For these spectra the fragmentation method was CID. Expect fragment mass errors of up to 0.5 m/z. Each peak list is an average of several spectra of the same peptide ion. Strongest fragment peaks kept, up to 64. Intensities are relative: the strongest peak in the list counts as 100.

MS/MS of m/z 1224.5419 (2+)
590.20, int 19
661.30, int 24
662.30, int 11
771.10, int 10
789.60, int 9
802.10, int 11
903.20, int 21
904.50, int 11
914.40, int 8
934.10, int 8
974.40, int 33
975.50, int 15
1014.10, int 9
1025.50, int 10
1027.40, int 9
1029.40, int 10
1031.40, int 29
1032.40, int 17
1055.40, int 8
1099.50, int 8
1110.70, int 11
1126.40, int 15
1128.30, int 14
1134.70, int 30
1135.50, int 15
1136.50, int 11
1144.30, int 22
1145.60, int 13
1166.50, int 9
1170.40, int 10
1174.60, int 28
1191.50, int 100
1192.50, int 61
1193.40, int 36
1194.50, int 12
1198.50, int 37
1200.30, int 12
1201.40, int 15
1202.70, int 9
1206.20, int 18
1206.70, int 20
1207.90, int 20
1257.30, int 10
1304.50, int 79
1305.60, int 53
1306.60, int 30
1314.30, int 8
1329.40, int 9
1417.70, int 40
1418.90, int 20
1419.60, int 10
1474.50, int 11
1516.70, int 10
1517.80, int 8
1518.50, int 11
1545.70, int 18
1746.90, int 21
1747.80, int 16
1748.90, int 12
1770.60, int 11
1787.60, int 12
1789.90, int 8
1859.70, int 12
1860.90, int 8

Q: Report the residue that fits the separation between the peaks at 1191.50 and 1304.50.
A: gap=113.00; residue=leucine or isoleucine (L/I); residue mass=113.08

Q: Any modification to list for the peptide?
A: Yes, it bears carbamidomethylation on C5 and carbamidomethylation on C13.

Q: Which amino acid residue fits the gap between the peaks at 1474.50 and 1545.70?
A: It works out to 71.20, which fits alanine (A) (residue mass 71.04).

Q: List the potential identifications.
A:
* LDAEC(cam)IDDVILGC(cam)ANQAGEDNR (prob. 99%)

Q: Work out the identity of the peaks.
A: 1191.50: y11 | 1304.50: y12 | 1192.50: y11 13C | 1305.60: y12 13C | 1417.70: y13 | 974.40: y9 | 1031.40: b9 | 661.30: y6 | 1746.90: y16 | 590.20: y5 | 1545.70: b14 | 1032.40: b9 13C | 1747.80: y16 13C | 975.50: y9 13C | 1126.40: b10-H2O | 1859.70: y17 | 1110.70: y20++ | 662.30: y6 13C | 1474.50: b13 | 1516.70: y14 | 1517.80: y14 13C | 914.40: b8-H2O

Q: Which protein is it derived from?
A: 3-oxoadipyl-CoA/3-oxo-5,6-dehydrosuberyl-CoA thiolase (paaJ, P0C7L2), residues 44 to 65.

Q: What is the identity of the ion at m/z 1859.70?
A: Ion: y17. m/z: 1859.70. Corresponds to the last 17 residues (IDDVILGCANQAGEDNR), charge 1+.